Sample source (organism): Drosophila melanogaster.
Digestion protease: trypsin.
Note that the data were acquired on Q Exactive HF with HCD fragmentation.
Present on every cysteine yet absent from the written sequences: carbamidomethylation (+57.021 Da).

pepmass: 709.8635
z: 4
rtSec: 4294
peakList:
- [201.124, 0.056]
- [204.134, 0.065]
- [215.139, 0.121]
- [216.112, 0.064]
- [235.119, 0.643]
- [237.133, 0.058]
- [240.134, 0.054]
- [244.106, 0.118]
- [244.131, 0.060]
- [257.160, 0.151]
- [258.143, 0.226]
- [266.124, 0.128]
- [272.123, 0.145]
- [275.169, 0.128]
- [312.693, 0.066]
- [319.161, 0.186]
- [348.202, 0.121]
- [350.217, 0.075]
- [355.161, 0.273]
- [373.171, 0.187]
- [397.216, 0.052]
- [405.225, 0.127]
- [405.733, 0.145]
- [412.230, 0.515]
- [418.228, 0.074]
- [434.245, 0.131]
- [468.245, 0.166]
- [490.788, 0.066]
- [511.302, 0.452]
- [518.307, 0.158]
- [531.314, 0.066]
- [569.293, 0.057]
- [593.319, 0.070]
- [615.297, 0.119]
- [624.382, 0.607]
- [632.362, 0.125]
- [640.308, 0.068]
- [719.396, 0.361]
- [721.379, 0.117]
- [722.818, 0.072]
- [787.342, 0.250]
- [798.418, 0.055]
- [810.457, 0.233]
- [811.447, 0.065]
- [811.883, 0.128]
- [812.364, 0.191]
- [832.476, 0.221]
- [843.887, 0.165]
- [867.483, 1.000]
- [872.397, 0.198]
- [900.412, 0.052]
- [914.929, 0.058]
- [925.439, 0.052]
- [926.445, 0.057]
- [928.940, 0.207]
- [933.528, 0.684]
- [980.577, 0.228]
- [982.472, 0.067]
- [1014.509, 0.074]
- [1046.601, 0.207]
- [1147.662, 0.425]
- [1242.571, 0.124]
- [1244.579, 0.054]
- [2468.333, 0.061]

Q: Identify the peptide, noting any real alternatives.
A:
1. GIPHIYEGDLM(+15.99)KEDELLGWLVHQK	99%

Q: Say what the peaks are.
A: 275.169 [y_2]; 412.230 [y_3]; 511.302 [y_4]; 624.382 [y_5]; 312.693 [y_5^2]; 810.457 [y_6]; 405.733 [y_6^2]; 867.483 [y_7]; 434.245 [y_7^2]; 980.577 [y_8]; 490.788 [y_8^2]; 405.225 [b_4]; 518.307 [b_5]; 982.472 [b_9]; 1242.571 [b_11]; 872.397 [b_15^2]; 928.940 [b_16^2]; 257.160 [y_2-H2O]; 258.143 [y_2-NH3]; 397.216 [y_6-NH3^2]; 216.112 [int(GW-CO)]; 235.119 [int(PH)]; 237.133 [int(VH)]; 244.106 [int(GW)]; 266.124 [int(HQ)]; 348.202 [int(IPH)]; 350.217 [int(LVH)]; 640.308 [int(PHIYE)]
Another precursor seems to contribute: DGVTLTLSTLVDGK/2 at m/z 709.89, with 204.134 [y_2]; 272.123 [b_3]; 319.161 [y_3]; 373.171 [b_4]; 418.228 [y_4]; 531.314 [y_5]; 632.362 [y_6]; 719.396 [y_7]; 832.476 [y_8]; 933.528 [y_9]; 1046.601 [y_10]; 1147.662 [y_11]